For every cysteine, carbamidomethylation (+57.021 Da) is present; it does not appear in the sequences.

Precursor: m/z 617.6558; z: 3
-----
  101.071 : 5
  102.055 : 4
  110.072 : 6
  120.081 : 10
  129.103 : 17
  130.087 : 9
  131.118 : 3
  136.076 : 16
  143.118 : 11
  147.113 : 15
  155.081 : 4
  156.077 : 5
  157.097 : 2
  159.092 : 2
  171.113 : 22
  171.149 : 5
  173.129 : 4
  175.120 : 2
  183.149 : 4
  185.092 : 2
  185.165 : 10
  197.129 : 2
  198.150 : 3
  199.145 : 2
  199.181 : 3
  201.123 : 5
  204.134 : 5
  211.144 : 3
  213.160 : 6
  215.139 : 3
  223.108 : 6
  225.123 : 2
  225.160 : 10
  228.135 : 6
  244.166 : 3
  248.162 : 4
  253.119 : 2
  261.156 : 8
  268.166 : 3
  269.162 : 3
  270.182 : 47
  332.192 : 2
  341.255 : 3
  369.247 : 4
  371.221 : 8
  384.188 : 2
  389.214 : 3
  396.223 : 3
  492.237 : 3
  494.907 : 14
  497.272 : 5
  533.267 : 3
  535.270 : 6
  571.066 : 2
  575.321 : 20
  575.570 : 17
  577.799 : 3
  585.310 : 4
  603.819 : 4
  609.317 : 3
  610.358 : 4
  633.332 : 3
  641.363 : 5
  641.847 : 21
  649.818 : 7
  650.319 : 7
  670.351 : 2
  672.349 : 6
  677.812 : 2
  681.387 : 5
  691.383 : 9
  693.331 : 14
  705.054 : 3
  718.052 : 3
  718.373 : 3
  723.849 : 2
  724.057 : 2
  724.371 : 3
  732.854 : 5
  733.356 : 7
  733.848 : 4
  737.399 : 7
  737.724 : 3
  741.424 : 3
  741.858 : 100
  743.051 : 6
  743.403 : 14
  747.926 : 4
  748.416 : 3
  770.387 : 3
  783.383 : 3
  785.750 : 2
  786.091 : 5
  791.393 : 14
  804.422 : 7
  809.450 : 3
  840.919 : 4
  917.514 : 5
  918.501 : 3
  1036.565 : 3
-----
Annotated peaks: 147.113 -> y1+, 204.134 -> y2+, 261.156 -> y3+, 332.192 -> y4+, 389.214 -> y5+, 533.267 -> y7+, 649.818 -> y15++, 693.331 -> y16++, 741.858 -> y17++, 791.393 -> y18++, 840.919 -> y19++, 171.113 -> b2+, 270.182 -> b3+, 369.247 -> b4+, 610.358 -> b7+, 129.103 -> y1-H2O+, 130.087 -> y1-NH3+, 732.854 -> y17-H2O++, 577.799 -> b13-NH3++, 143.118 -> a2+, 341.255 -> a4+, 157.097 -> internal PS-CO, 171.149 -> internal VV-CO, 185.092 -> internal PS, 185.165 -> internal LV-CO, 197.129 -> internal VP, 199.145 -> internal VV, 213.160 -> internal LV, 120.081 -> imm. F, 650.319 -> y15++ isotope, 733.356 -> y17-H2O++ isotope
ID: GLVVPSGGGRFSGFGSGAGGK [very high]
Chemical formula: C81H127N25O25 | Theoretical neutral mass: 1849.9435 Da | Bonds covered: 12 of 20 | Taxon: Homo sapiens | Order not fixed by the main ion series: G1-L2, G8-F14, G15-S16

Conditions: Organism: Homo sapiens. Protein digestion was performed with trypsin. The fragmentation method was HCD.